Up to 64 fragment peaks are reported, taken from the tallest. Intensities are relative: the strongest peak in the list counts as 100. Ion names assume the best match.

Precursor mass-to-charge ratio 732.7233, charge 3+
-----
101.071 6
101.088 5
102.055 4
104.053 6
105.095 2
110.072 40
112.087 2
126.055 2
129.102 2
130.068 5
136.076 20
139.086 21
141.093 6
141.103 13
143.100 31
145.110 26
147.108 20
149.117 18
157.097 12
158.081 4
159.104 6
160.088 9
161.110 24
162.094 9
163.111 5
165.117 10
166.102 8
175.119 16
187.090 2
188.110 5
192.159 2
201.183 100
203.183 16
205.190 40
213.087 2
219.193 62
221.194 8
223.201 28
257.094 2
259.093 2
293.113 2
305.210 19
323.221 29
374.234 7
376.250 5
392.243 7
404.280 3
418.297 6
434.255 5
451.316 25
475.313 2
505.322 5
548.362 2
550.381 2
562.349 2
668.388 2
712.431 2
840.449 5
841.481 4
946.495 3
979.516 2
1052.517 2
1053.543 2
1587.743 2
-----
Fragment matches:
451.316 y1
712.431 y3
841.481 y4
1053.543 y6
392.243 b1
505.322 b2
668.388 b3
840.449 b5
979.516 b6-17
102.055 imm(E)
112.087 imm(R-17)
136.076 imm(Y)
305.210 tag ion
Interpretation: [+304.2054]-SIYGDRFPDENFK[+304.2054] (90%)
Molecular formula: C86[13C]14H150N24[15N]2O29 | Error: +0.4 ppm | Explained intensity: 13% | Bond coverage: 8 of 12 | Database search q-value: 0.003 | Protein's organism: Acanthochromis polyacanthus | Residues whose order the peaks leave open: G4-D5, R6-F7, P8-D9, N11-F12

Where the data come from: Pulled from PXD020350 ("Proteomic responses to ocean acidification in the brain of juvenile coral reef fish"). The sample under study is from Acanthochromis polyacanthus. Conditions of this sample: material: whole brain; time: juvenile, 5 weeks old; extract: protein, tryptic peptides, SCX fractionated; mixed channels: control and elevated CO2 (short-term, long-term, inter-generational) for sensitive and tolerant parental phenotypes. Peptides were produced with trypsin as the protease. These spectra were measured on Q Exactive HF.